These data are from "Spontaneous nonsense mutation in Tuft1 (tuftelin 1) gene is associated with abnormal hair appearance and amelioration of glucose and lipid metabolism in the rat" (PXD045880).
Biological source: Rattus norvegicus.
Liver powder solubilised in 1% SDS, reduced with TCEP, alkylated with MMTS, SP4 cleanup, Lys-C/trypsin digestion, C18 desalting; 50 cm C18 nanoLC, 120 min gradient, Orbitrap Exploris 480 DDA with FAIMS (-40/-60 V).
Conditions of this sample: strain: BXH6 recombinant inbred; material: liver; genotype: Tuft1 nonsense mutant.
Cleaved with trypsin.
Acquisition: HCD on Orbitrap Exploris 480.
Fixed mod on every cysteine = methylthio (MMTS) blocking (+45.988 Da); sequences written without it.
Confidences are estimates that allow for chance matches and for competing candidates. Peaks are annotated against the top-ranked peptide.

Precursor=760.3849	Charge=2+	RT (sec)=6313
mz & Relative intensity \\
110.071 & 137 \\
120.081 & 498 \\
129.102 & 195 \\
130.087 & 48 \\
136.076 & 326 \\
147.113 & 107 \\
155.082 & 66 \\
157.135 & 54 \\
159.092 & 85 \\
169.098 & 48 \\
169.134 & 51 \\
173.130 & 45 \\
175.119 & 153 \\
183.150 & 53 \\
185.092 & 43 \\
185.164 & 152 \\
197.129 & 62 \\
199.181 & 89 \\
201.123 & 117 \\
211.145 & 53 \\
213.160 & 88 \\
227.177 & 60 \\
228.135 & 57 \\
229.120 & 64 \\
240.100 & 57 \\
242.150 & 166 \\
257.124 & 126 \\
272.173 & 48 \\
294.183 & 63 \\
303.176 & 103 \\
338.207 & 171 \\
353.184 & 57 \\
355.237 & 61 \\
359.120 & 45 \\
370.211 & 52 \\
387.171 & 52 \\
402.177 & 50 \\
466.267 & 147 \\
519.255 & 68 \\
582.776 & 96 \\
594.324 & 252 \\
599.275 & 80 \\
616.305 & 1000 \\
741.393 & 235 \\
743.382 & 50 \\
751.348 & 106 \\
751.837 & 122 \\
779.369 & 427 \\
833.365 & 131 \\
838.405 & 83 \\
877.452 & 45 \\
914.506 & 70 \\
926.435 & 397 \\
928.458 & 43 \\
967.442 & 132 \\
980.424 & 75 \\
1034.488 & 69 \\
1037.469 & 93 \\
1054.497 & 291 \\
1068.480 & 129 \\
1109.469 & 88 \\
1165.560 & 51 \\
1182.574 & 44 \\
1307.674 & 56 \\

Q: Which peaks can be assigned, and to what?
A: 175.119: y1 +R, 303.176: y2 +Q, 519.255: y4 +SE, 616.305: y5 +P, 779.369: y6 +Y, 926.435: y7 +F, 1054.497: y8 +Q, 338.207: b3 +(-17.03)-QLL, 466.267: b4 +Q, 594.324: b5 +Q, 741.393: b6 +F, 599.275: y5-NH3, 1037.469: y8-NH3, 582.776: y9-H2O^2+, 197.129: a2, 185.092: PS internal, 199.181: LL-CO internal, 227.177: LL internal, 242.150: LQ internal, 257.124: QQ internal, 370.211: LQQ internal, 120.081: immonium F, 136.076: immonium Y

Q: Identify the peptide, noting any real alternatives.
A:
#1 (-17.03)-QLLQQFYPSEQR: 0.99

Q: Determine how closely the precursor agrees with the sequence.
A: theoretical_mz=760.3806; error=+5.6 ppm.

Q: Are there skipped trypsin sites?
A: The peptide contains none.

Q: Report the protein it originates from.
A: Acyl-CoA synthetase family member 3 (Acsf3, D3ZUX7), residues 649 to 660.

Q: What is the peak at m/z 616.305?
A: The ion at m/z 616.305 is y5, corresponding to the last 5 residues (PSEQR), charge 1+.